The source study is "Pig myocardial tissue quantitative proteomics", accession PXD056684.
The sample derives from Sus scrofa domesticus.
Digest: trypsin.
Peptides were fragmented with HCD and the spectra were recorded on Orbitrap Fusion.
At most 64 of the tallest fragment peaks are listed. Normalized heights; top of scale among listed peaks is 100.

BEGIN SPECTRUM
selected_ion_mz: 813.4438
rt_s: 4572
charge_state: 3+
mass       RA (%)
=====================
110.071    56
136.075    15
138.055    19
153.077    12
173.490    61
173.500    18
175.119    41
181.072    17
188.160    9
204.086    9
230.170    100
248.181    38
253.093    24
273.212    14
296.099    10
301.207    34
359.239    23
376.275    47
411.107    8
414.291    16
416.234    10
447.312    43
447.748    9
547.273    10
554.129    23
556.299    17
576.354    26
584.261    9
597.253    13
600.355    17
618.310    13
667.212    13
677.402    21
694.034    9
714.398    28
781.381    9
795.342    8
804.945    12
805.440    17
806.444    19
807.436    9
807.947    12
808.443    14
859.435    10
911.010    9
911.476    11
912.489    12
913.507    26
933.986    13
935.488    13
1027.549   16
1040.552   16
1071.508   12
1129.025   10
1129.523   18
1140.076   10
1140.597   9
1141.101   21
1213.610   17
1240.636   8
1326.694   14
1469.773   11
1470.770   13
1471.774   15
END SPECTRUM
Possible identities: {"[+229.1629]-GEMAPLK[+229.1629]ENVSHVNDLAR": "90%"}
Calculated monoisotopic mass: 2437.3153 Da
Share of listed intensity explained: 27%
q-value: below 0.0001
Measured neutral mass: 2437.310 Da
Order taken from the database: G1-E2, P5-V10, H12-D15, L16-A17
Peak annotations: imm(H) at 110.07, y1+ at 175.12, whole tag at 230.17, y3+ at 359.24, b2+ at 416.23, b3+ at 547.27, b4+ at 618.31, precursor-H2O+++ at 807.44, b11++ at 807.95, b11++ isotope at 808.44, y14++ at 911.01, y8+ at 911.48, b15++ at 1040.55